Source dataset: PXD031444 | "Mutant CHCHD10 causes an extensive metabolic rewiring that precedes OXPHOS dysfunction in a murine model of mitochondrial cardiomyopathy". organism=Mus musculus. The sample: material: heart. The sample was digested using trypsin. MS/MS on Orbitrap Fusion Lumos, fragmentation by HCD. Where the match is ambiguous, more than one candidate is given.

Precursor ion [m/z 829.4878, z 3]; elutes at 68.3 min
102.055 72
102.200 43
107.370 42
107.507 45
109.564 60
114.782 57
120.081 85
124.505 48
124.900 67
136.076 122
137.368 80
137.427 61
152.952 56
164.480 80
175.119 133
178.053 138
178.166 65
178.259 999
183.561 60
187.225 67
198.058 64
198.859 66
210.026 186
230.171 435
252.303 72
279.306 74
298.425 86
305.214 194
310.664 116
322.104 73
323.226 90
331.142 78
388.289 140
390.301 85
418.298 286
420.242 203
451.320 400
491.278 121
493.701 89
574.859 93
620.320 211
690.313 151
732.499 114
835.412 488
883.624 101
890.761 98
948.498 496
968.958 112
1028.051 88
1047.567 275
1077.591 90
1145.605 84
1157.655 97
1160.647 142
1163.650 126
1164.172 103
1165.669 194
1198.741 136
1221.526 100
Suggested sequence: (tmtpro)-DAESQLVLQEWK(tmtpro)K(tmtpro), probability 99%
Modifications: a TMTpro tag on the N-terminus, a TMTpro tag on K12 and a TMTpro tag on K13
Chemical formula: C94[13C]21H187N21[15N]6O32
Matched intensity: 33%
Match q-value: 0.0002
Neutral mass: 2485.442 Da
Peak annotations: 102.055 = immonium E, 305.214 = whole tag, 420.242 = b1, 451.320 = y1, 491.278 = b2, 620.320 = b3, 835.412 = b5, 883.624 = y2, 948.498 = b6, 1047.567 = b7, 1160.647 = b8, 1198.741 = y4